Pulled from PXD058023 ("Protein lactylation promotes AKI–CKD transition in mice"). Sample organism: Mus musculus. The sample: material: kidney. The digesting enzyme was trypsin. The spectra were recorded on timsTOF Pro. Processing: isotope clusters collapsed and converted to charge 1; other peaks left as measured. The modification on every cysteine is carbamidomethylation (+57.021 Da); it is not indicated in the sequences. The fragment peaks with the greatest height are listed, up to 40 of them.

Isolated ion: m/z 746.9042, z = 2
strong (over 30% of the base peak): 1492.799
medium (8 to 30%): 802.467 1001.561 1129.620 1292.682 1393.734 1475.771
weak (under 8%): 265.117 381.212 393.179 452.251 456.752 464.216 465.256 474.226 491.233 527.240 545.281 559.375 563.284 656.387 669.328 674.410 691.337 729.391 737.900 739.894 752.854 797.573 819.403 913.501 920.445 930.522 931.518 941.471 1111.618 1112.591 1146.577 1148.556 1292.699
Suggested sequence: VTYQAQQDK(hib)VVK, 90%
Modified residues: hydroxyisobutyrylation on K9
Error: +0.4 ppm
Intensity explained: 85%
Cleavages seen: 9 of 11
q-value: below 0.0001
Protein match: Microsomal triglyceride transfer protein large subunit (Mttp, O08601)
Location: 176-187
Organism: Mus musculus
Observed mass: 1491.794 Da
Order not shown by the fragments: V10-K12
Assignments:
- 265.117: int TY
- 393.179: int TYQ
- 464.216: int TYQA
- 474.226: b4-H2O
- 559.375: y4
- 563.284: b5
- 656.387: y5-H2O
- 674.410: y5
- 691.337: b6
- 737.900: prec-H2O²⁺
- 802.467: y6
- 819.403: b7
- 913.501: y7-NH3
- 930.522: y7
- 931.518: y7 iso1
- 1001.561: y8
- 1111.618: y9-H2O
- 1112.591: y9-NH3
- 1129.620: y9
- 1148.556: b9
- 1292.682: y10
- 1393.734: y11
- 1492.799: prec